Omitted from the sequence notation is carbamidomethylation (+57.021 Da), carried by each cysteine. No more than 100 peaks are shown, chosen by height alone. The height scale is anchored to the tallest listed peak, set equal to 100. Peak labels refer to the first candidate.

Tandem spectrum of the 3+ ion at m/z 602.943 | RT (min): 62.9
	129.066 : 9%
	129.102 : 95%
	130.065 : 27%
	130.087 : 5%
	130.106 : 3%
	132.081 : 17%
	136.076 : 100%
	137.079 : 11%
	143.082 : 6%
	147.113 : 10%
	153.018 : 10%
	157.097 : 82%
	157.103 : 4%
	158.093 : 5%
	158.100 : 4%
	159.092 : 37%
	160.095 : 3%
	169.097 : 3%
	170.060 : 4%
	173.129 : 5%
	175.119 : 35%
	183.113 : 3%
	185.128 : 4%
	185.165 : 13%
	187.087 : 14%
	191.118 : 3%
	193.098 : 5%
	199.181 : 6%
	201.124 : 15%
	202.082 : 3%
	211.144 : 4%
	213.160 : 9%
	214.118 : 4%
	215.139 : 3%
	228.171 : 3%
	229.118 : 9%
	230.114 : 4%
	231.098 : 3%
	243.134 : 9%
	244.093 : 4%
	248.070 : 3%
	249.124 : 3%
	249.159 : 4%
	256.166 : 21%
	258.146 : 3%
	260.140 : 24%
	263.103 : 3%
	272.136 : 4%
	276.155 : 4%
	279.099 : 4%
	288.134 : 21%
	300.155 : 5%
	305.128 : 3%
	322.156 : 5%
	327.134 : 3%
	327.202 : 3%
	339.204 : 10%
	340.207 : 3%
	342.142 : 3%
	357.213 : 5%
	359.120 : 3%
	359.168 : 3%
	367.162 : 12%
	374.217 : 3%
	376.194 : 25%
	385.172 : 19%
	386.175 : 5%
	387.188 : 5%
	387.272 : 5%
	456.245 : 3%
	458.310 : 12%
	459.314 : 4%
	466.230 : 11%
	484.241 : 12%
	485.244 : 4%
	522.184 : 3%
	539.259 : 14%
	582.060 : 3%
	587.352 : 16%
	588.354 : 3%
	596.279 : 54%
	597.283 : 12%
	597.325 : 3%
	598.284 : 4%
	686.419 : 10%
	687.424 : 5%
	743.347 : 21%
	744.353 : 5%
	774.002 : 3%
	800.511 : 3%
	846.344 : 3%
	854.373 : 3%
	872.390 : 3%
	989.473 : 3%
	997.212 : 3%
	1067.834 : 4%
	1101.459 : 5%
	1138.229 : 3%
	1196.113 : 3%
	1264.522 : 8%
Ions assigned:
175.119 → y1
376.194 → y3
539.259 → y4
596.279 → y5
743.347 → y6
872.390 → y7
1101.459 → y9
1264.522 → y10
157.097 → b1
256.166 → b2
357.213 → b3
158.093 → y1-NH3
272.136 → y2-NH3
359.168 → y3-NH3
854.373 → y7-H2O
339.204 → b3-H2O
129.102 → a1
228.171 → a2
173.129 → int VT-CO
183.113 → int VT-H2O
201.124 → int VT
202.082 → int SN
244.093 → int NE
260.140 → int TW-CO
279.099 → int YD
288.134 → int TW
359.120 → int DNE
522.184 → int YDNE
136.076 → immonium Y
159.092 → immonium W
130.106 → a1 isotope
137.079 → immonium Y isotope
158.100 → b1 isotope
160.095 → immonium W isotope
340.207 → b3-H2O isotope
597.283 → y5 isotope
598.284 → y5 2nd isotope
744.353 → y6 isotope
Best hit: [+43.0058]-LVTWYDNEFGYSNR
Assignment confidence: 85%
Other contenders: none in contention
PTMs: carbamylation on the N-terminus | Chemical formula: C82H111N21O26 | Matched intensity: 63% | Observed mass: 1805.807 Da

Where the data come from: The protein sample was treated with trypsin for digestion. Precursors were fragmented using HCD; instrument: Q Exactive.